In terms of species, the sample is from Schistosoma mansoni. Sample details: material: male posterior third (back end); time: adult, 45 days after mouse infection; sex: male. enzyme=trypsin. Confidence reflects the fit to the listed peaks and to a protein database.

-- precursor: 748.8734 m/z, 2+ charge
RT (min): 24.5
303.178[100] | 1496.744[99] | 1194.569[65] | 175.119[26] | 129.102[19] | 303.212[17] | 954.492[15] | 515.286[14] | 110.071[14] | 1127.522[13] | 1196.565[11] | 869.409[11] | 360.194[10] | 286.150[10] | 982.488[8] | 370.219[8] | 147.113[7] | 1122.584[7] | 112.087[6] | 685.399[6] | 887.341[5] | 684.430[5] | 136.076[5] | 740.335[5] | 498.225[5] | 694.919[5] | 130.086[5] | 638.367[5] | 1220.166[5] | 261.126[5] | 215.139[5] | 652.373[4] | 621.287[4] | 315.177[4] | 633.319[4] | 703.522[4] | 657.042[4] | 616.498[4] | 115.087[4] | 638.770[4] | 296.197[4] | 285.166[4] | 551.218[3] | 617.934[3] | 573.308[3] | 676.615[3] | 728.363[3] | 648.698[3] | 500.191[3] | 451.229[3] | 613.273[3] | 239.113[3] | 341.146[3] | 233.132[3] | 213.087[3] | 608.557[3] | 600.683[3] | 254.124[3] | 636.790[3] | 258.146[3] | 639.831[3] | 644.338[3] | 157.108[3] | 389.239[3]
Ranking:
- VNRPC[+57.0215]QNIPDQR	0.90
Mods: carbamidomethylation on C5
Calculated mass: 1495.7314 Da
Precursor mass error: +0.6 ppm
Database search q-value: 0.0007
Protein match: Septin-7.2 (G4VAK1)
Residues: 185-196
Protein's organism: Schistosoma mansoni
Residues whose order the peaks leave open: V1-R3, P4-N7, P9-D10
Peak labels: 112.087 = immonium R-NH3, 157.108 = y1-H2O, 175.119 = y1, 285.166 = y2-H2O, 286.150 = y2-NH3, 303.178 = y2, 341.146 = int(PDQ), 370.219 = b3, 498.225 = y4-NH3, 500.191 = int(PC[+57.0215]QN), 613.273 = int(PC[+57.0215]QNI), 869.409 = b7, 954.492 = a8, 982.488 = b8, 1127.522 = y9, 1194.569 = b10, 1496.744 = p